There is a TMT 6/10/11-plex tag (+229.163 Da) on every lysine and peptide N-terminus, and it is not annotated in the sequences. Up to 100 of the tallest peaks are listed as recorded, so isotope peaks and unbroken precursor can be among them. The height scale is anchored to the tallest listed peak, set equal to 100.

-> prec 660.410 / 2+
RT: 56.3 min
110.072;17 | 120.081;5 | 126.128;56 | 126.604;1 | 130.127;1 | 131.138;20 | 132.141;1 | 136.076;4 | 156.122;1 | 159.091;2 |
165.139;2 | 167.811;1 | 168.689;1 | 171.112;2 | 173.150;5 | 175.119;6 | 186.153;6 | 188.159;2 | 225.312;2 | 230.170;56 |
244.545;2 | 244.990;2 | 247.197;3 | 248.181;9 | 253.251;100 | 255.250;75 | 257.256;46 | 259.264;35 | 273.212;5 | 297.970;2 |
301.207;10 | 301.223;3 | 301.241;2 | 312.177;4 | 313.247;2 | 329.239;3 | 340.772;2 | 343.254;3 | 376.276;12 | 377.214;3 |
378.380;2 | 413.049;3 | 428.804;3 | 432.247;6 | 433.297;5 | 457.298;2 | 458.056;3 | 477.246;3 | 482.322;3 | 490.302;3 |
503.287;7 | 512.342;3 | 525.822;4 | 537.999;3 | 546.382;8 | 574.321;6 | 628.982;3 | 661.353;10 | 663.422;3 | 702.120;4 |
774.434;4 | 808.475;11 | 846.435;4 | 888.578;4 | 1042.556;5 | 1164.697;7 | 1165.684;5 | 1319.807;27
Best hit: AMAASLLGK, probable
Formula: C53[13C]8H108N12[15N]2O15S | Calculated monoisotopic mass: 1318.8048 Da | Share of listed intensity explained: 34% | Measured neutral mass: 1318.805 Da
What each peak is: reporter ion = 126.128, reporter ion = 131.138, reporter ion isotope = 132.141, tag ion = 230.170, a1 = 273.212, b1 = 301.207, y1 = 376.276, b2 = 432.247, y2 = 433.297, b3 = 503.287, y3 = 546.382, b4 = 574.321, b6 = 774.434, y7 = 888.578, p = 1319.807

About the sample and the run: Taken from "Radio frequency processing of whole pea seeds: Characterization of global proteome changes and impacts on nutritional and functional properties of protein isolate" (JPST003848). The sample was obtained from Lathyrus oleraceus subsp. oleraceus. Experimental condition: material: seed protein isolate. Proteins were proteolysed with trypsin. Spectra from Q Exactive.